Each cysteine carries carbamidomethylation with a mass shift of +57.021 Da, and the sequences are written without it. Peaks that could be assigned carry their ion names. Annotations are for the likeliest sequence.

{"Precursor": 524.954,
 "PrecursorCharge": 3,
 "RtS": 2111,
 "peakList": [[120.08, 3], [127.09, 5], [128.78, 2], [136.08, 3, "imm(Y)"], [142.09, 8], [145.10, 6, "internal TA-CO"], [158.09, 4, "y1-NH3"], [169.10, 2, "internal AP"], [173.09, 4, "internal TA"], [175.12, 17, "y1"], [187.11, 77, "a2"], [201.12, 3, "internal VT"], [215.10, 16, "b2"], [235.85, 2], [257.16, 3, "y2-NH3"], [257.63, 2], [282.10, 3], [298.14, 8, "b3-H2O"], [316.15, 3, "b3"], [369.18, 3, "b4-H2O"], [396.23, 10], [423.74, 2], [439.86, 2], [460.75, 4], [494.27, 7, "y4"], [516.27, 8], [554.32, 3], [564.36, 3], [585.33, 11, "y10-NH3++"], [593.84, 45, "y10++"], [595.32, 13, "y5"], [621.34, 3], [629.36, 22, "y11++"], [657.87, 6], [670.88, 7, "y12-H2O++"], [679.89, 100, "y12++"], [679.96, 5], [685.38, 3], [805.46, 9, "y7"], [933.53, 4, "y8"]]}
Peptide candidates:
* DVTAPRQPLTGYVR (confidence 0.99)
Modified residues: none
Molecular formula: C69H113N21O21
Share of listed intensity explained: 84%
Backbone bonds with an ion: 8 of 13
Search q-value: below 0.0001
Source protein: High mobility group protein 20A (LOC113499039, A0A7E5W3G0)
Protein's organism: Trichoplusia ni
Residues whose order the peaks leave open: D1-V2, P5-R6, P8-L9, G11-V13

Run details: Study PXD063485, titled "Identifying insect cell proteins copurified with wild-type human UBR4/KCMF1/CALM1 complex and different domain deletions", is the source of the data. Sample: Trichoplusia ni. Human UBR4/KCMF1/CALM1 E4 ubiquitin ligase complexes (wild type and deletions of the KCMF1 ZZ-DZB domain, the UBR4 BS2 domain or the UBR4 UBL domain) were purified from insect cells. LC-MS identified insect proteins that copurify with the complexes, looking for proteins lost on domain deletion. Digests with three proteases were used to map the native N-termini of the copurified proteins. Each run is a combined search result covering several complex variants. Protease for the digest: trypsin. Data were collected with HCD fragmentation on Orbitrap Exploris 480.